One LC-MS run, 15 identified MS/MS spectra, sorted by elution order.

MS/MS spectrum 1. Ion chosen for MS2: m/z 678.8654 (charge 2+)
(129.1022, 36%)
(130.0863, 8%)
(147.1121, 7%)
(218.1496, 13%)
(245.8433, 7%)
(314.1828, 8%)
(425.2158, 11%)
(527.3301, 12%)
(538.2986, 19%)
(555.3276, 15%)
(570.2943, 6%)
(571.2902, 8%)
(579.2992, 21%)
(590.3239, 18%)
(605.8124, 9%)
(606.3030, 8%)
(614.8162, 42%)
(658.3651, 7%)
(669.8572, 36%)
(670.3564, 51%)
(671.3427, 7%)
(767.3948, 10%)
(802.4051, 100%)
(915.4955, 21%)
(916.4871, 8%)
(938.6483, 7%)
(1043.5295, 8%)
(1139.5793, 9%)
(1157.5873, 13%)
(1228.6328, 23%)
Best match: KANQLPDRSEAK
Probability: 0.99
Precursor error: +0.4 ppm; Matched intensity: 91%
Peak identities:
147.1121: y1
218.1496: y2
590.3239: y5
802.4051: y7
915.4955: y8
1157.5873: y10
579.2992: y10++
1228.6328: y11
614.8162: y11++
314.1828: b3
555.3276: b5
767.3948: b7
1139.5793: b10
570.2943: b10++
605.8124: b11++
129.1022: y1-H2O
130.0863: y1-NH3
606.3030: y11-NH3++
425.2158: b4-NH3
538.2986: b5-NH3
527.3301: a5
669.8572: p-H2O++
670.3564: p-NH3++

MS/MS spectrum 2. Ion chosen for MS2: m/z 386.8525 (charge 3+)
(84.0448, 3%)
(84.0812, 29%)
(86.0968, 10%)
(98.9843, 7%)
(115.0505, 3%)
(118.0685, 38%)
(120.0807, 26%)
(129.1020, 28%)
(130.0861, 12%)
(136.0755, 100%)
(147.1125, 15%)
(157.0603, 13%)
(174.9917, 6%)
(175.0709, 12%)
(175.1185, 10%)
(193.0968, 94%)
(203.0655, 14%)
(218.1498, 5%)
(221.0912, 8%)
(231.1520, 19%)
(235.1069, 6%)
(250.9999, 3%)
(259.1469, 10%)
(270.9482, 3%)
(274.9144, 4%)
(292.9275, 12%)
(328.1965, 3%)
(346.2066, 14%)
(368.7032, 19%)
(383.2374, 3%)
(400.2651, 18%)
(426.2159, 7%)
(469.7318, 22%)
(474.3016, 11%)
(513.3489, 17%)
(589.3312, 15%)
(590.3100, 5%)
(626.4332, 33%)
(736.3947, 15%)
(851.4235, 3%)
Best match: GYSDFDKGAAK
Probability: 0.99
Precursor error: +0.3 ppm; Matched intensity: 67%
Peak identities:
147.1125: y1
218.1498: y2
346.2066: y4
474.3016: y5
589.3312: y6
736.3947: y7
368.7032: y7++
851.4235: y8
426.2159: y8++
469.7318: y9++
221.0912: b2
129.1020: y1-H2O
130.0861: y1-NH3
328.1965: y4-H2O
193.0968: a2
175.0709: int(SD-CO)
203.0655: int(SD)
84.0812: imm. K-NH3
120.0807: imm. F
136.0755: imm. Y

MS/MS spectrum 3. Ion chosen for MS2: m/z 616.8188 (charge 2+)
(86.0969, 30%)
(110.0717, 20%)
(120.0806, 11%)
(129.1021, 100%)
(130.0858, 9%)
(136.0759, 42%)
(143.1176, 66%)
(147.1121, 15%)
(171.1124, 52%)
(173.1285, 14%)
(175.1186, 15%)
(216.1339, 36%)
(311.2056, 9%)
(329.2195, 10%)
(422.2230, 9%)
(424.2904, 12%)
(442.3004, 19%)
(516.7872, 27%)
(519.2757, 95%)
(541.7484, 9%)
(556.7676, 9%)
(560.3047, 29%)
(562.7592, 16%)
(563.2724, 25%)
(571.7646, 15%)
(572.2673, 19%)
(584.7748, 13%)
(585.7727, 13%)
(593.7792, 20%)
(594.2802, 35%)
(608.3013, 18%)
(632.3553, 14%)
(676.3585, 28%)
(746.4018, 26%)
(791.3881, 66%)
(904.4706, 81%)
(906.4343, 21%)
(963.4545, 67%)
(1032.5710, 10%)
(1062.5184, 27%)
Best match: AVVGC[Carbamidomethyl]NLPSTSK
Probability: 0.99
Precursor error: -0.0 ppm; Matched intensity: 51%
Peak identities:
147.1121: y1
422.2230: y4
519.2757: y5
632.3553: y6
746.4018: y7
906.4343: y8
963.4545: y9
1062.5184: y10
171.1124: b2
129.1021: y1-H2O
130.0858: y1-NH3
216.1339: y2-H2O
143.1176: a2
608.3013: p-NH3++
86.0969: imm. L/I
Probable second peptide in the scan: ISKLDLSETAR (2+), giving y1 175.1186, b3 329.2195, b4 442.3004, y5 563.2724, y6 676.3585, y7 791.3881, y8 904.4706, y9 1032.5710

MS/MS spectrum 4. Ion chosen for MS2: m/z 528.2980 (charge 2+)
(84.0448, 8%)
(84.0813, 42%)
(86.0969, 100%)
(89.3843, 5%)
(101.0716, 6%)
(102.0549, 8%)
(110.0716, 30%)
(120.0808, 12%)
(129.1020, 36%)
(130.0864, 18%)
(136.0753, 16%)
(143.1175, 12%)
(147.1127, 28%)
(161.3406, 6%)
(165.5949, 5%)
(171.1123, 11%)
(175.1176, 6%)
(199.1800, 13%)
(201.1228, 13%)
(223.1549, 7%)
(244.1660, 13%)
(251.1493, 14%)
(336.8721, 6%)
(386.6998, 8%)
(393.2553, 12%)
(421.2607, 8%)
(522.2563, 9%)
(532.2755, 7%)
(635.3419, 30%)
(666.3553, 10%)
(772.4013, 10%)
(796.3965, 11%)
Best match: GLLHPDYIK
Probability: 0.99
Precursor error: +0.3 ppm; Matched intensity: 73%
Peak identities:
147.1127: y1
635.3419: y5
772.4013: y6
386.6998: y6++
171.1123: b2
421.2607: b4
796.3965: b7
129.1020: y1-H2O
130.0864: y1-NH3
143.1175: a2
223.1549: int(LH-CO)
251.1493: int(LH)
84.0813: imm. K-NH3
86.0969: imm. L/I
110.0716: imm. H
136.0753: imm. Y

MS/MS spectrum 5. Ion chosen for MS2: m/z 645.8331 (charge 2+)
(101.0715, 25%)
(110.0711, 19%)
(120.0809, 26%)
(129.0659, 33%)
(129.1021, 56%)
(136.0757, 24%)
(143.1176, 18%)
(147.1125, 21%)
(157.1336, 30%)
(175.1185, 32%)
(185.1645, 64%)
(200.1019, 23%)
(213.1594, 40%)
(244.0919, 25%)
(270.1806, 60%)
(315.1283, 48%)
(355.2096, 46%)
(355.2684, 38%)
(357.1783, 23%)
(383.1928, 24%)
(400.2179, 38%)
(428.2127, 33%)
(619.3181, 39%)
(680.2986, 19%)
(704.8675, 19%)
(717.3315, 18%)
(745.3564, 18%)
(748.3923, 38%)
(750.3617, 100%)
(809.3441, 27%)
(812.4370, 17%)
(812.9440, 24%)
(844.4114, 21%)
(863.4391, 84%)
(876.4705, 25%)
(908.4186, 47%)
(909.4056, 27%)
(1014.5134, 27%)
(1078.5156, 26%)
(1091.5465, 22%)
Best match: AGADLIMTYHAK
Probability: 0.90
Precursor error: +6.1 ppm; Matched intensity: 49%
Peak identities:
147.1125: y1
355.2096: y3
619.3181: y5
750.3617: y6
863.4391: y7
1091.5465: y9
129.0659: b2
200.1019: b3
315.1283: b4
428.2127: b5
129.1021: y1-H2O
101.0715: a2
400.2179: a5
244.0919: int(GAD)
357.1783: int(GADL)
110.0711: imm. H
136.0757: imm. Y

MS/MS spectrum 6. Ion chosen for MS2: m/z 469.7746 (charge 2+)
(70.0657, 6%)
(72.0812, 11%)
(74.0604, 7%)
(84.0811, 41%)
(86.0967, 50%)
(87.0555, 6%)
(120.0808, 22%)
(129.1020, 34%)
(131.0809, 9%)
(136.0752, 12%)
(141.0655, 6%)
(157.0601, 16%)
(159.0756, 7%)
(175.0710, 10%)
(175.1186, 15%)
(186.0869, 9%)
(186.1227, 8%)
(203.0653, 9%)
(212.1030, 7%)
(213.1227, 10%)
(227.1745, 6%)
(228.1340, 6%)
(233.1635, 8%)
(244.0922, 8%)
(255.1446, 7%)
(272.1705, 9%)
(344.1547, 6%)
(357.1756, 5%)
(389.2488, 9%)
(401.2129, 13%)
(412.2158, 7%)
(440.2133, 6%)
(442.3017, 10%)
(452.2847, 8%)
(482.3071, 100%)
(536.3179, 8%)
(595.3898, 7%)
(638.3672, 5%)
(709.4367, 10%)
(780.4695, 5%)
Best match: GTANIPLPR
Probability: 0.99
Precursor error: +0.1 ppm; Matched intensity: 52%
Peak identities:
175.1186: y1
272.1705: y2
482.3071: y4
595.3898: y5
709.4367: y6
780.4695: y7
159.0756: b2
344.1547: b4
255.1446: y2-NH3
141.0655: b2-H2O
212.1030: b3-H2O
440.2133: b5-NH3
131.0809: a2
186.0869: int(AN)
228.1340: int(NI)
70.0657: imm. P
74.0604: imm. T
86.0967: imm. L/I
87.0555: imm. N

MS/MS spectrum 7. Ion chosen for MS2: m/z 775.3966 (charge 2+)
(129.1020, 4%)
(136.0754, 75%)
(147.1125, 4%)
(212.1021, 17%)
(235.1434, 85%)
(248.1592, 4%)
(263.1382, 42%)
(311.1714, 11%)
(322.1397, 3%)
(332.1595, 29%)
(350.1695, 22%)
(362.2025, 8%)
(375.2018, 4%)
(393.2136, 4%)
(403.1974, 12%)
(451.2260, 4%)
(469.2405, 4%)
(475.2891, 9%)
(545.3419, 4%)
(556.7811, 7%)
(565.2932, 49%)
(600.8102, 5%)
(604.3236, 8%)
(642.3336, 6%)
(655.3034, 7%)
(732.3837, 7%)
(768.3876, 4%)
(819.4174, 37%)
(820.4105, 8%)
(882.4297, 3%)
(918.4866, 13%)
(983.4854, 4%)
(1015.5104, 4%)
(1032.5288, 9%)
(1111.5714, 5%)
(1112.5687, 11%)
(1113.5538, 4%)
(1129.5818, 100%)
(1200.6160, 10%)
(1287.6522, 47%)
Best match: YVSAPNVSQELNTK
Probability: 0.99
Precursor error: +0.2 ppm; Matched intensity: 91%
Peak identities:
147.1125: y1
248.1592: y2
362.2025: y3
475.2891: y4
604.3236: y5
732.3837: y6
819.4174: y7
918.4866: y8
1032.5288: y9
1129.5818: y10
565.2932: y10++
1200.6160: y11
600.8102: y11++
1287.6522: y12
263.1382: b2
350.1695: b3
129.1020: y1-H2O
1015.5104: y9-NH3
1111.5714: y10-H2O
556.7811: y10-NH3++
332.1595: b3-H2O
403.1974: b4-H2O
235.1434: a2
212.1021: int(PN)
311.1714: int(PNV)
655.3034: int(PNVSQE)
136.0754: imm. Y

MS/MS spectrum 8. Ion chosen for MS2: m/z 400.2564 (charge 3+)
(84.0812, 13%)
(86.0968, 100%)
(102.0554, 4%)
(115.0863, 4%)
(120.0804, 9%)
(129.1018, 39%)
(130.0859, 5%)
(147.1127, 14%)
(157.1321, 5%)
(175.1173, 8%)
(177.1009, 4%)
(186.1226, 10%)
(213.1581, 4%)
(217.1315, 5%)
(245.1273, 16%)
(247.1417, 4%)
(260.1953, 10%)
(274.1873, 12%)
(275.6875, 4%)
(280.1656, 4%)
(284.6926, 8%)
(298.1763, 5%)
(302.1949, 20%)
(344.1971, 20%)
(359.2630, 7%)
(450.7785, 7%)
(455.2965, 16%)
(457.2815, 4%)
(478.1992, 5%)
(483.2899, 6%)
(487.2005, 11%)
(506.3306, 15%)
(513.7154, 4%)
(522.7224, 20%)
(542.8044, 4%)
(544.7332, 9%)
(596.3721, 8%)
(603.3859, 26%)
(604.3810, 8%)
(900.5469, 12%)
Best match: IGKPSLPFVIK
Probability: 0.99
Precursor error: -1.0 ppm; Matched intensity: 77%
Peak identities:
147.1127: y1
260.1953: y2
359.2630: y3
506.3306: y4
603.3859: y5
302.1949: y5++
900.5469: y8
450.7785: y8++
483.2899: b5
596.3721: b6
129.1018: y1-H2O
130.0859: y1-NH3
455.2965: a5
186.1226: int(GK)
213.1581: int(VI)
217.1315: int(PF-CO)
245.1273: int(PF)
247.1417: int(FV)
280.1656: int(PSL-H2O)
298.1763: int(PSL)
344.1971: int(PFV)
457.2815: int(LPFV)
84.0812: imm. K-NH3
86.0968: imm. L/I
120.0804: imm. F

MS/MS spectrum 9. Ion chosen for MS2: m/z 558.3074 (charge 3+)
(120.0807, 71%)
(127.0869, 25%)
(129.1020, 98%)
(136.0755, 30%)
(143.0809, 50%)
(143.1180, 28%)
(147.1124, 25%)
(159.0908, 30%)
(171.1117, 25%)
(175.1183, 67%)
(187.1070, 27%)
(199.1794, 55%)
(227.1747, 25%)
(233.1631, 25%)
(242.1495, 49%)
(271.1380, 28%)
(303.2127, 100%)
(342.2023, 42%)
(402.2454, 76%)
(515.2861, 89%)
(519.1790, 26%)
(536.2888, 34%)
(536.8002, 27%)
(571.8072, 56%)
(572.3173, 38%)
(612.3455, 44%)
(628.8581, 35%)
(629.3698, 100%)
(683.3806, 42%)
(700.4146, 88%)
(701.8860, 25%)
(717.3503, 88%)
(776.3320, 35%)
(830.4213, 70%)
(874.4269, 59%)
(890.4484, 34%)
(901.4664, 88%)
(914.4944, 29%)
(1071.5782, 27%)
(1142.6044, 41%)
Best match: AAQFLAGLAISDPDKR
Probability: 0.99
Precursor error: +3.6 ppm; Matched intensity: 48%
Peak identities:
175.1183: y1
303.2127: y2
515.2861: y4
717.3503: y6
830.4213: y7
901.4664: y8
1071.5782: y10
536.2888: y10++
1142.6044: y11
571.8072: y11++
701.8860: y13++
143.0809: b2
271.1380: b3
143.1180: int(GL-CO)
171.1117: int(GL)
242.1495: int(LAG)
120.0807: imm. F
Probable second peptide in the scan: MKEIASVDVANLINR (3+), giving y3 402.2454, y5 629.3698, b8 874.4269, y8 914.4944

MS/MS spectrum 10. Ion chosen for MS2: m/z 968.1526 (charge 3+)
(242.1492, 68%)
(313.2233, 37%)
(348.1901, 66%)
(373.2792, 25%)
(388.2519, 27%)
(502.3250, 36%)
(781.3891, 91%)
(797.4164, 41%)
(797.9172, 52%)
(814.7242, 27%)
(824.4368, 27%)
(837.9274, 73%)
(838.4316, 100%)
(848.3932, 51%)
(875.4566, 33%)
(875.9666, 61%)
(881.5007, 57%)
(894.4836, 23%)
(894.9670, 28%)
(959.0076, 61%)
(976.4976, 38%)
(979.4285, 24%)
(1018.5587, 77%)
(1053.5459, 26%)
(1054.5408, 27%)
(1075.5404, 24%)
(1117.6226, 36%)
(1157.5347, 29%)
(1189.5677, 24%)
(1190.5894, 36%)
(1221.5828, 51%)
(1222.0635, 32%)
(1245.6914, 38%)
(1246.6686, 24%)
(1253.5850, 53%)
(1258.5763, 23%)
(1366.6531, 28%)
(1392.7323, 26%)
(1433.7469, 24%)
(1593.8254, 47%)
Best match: IAYLKDELQFDEAINYKTEDDIQK
Probability: 0.90
Precursor error: +2.6 ppm; Matched intensity: 19%
Peak identities:
388.2519: y3
848.3932: y7
976.4976: y8
1253.5850: y10
1157.5347: y19++
1221.5828: y20++
348.1901: b3
Probable second peptide in the scan: AIGVSNFQVHHLEELLK (2+), giving b3 242.1492, y3 373.2792, y4 502.3250, y7 881.5007, y8 1018.5587, b10 1053.5459, y10 1245.6914, y13 1593.8254

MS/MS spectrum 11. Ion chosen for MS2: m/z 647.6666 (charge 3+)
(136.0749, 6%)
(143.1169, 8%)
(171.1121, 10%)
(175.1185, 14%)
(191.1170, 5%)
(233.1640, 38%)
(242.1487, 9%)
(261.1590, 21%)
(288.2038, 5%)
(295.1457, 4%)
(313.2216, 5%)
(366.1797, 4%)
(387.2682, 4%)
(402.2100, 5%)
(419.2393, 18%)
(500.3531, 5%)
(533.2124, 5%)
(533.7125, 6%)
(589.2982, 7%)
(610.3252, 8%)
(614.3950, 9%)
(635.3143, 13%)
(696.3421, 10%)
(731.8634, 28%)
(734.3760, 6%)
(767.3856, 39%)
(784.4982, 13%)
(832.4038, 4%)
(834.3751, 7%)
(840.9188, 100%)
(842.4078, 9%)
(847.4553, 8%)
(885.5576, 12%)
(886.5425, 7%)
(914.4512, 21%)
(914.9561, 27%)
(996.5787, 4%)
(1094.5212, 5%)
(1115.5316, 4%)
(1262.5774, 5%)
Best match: IFFAAGDRTDLVSEPFR
Probability: 0.99
Precursor error: -0.6 ppm; Matched intensity: 72%
Peak identities:
175.1185: y1
419.2393: y3
635.3143: y5
734.3760: y6
847.4553: y7
610.3252: y10++
696.3421: y12++
731.8634: y13++
767.3856: y14++
840.9188: y15++
914.4512: y16++
261.1590: b2
1094.5212: b10
402.2100: y3-NH3
832.4038: y15-NH3++
233.1640: a2
295.1457: int(FF)
366.1797: int(FFA)
914.9561: y16++ M+1

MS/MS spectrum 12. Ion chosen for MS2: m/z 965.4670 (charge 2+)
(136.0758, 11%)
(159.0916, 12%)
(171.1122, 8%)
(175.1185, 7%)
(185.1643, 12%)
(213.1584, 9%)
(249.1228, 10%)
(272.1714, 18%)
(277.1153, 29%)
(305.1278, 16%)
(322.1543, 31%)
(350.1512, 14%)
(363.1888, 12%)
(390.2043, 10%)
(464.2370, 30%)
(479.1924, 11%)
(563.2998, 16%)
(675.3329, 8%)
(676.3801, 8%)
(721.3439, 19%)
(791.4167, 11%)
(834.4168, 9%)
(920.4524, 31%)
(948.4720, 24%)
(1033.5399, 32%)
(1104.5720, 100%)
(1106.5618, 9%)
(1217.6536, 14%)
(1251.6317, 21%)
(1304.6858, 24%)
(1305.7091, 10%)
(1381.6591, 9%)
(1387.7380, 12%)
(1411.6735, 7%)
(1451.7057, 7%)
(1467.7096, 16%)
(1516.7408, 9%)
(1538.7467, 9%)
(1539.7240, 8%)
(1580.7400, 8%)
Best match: WYEM[Oxidation]SIAIEDIVTSEK
Probability: 0.90
Precursor error: +6.1 ppm; Matched intensity: 60%
Peak identities:
363.1888: y3
464.2370: y4
563.2998: y5
676.3801: y6
791.4167: y7
920.4524: y8
1033.5399: y9
1104.5720: y10
1217.6536: y11
1304.6858: y12
1451.7057: y13
1580.7400: y14
350.1512: b2
479.1924: b3
322.1543: a2
185.1643: int(IV-CO)
213.1584: int(IV)
136.0758: imm. Y
159.0916: imm. W

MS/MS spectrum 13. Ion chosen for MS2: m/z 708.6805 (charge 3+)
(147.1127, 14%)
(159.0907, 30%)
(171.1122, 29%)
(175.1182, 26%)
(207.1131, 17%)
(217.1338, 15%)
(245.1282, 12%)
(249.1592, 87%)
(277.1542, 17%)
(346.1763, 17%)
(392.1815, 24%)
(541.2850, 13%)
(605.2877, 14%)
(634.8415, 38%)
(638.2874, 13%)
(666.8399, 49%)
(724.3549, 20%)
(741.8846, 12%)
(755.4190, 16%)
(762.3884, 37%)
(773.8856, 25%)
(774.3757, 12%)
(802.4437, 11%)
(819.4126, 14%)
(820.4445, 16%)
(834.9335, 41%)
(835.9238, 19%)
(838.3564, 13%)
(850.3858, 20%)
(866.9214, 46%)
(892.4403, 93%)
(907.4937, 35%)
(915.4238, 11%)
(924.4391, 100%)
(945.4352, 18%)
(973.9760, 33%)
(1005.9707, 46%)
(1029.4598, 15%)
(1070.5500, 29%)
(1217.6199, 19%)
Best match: IYDWVDERLDITPM[Oxidation]WR
Probability: 0.99
Precursor error: +2.4 ppm; Matched intensity: 64%
Peak identities:
175.1182: y1
605.2877: y4
819.4126: y6
666.8399: y10++
724.3549: y11++
773.8856: y12++
866.9214: y13++
924.4391: y14++
1005.9707: y15++
277.1542: b2
392.1815: b3
541.2850: y4-CH4SO
755.4190: y6-CH4SO
634.8415: y10-CH4SO++
741.8846: y12-CH4SO++
892.4403: y14-CH4SO++
915.4238: y14-H2O++
973.9760: y15-CH4SO++
249.1592: a2
159.0907: imm. W

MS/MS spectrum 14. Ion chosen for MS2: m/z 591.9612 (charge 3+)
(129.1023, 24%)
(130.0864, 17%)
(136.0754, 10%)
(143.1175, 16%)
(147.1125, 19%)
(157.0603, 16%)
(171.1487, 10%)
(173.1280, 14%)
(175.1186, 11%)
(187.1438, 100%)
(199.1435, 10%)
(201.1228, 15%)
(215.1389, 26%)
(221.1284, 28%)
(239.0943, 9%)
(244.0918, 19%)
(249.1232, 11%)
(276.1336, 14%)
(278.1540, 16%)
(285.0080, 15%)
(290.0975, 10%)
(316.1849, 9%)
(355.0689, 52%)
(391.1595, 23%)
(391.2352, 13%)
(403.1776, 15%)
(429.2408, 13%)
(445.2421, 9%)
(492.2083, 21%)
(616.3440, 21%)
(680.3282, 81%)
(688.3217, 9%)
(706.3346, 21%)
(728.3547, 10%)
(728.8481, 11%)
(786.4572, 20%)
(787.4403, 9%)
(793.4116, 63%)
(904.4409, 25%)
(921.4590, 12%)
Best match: TITFQDFQLSSDLMK
Probability: 0.99
Precursor error: -2.1 ppm; Matched intensity: 71%
Peak identities:
147.1125: y1
278.1540: y2
391.2352: y3
680.3282: y6
793.4116: y7
921.4590: y8
215.1389: b2
316.1849: b3
706.3346: b6
129.1023: y1-H2O
130.0864: y1-NH3
904.4409: y8-NH3
445.2421: b4-H2O
688.3217: b6-H2O
187.1438: a2
173.1280: int(LS-CO)
201.1228: int(LS)
221.1284: int(TF-CO)
244.0918: int(QD)
249.1232: int(TF)
276.1336: int(FQ)
290.0975: int(SSD)
391.1595: int(FQD)
492.2083: int(TFQD)

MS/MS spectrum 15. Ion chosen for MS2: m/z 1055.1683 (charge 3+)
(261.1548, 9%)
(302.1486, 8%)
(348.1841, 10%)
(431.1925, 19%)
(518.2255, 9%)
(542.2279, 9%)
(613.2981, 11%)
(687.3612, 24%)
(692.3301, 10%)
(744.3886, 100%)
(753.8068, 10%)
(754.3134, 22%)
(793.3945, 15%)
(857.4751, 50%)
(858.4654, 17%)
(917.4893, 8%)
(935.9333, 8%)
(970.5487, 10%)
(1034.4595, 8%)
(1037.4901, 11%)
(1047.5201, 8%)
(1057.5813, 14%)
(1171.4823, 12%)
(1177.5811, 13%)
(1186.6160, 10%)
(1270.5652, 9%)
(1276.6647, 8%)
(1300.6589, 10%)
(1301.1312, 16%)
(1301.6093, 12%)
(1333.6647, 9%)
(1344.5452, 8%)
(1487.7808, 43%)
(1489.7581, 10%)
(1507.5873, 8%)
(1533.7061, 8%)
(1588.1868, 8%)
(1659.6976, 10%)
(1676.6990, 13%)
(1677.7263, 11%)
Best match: GIPGGQMANTEDVENYPGFESILGPELSNK
Probability: 0.90
Precursor error: +0.5 ppm; Matched intensity: 58%
Peak identities:
261.1548: y2
348.1841: y3
687.3612: y6
744.3886: y7
857.4751: y8
970.5487: y9
1057.5813: y10
1186.6160: y11
1333.6647: y12
1487.7808: y14
1171.4823: b12
1270.5652: b13
1676.6990: b16
1659.6976: b16-NH3
302.1486: int(PGF)
431.1925: int(PGFE)

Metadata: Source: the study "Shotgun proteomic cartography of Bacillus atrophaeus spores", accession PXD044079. The biological source of the sample is Bacillus atrophaeus ATCC 9372. Shotgun proteomics was used to catalogue the proteome of Bacillus atrophaeus spores, a biological indicator used to test decontamination procedures. Four spore protein samples were analysed. Proteolysis was carried out with trypsin. The instrument in this experiment was Q Exactive HF.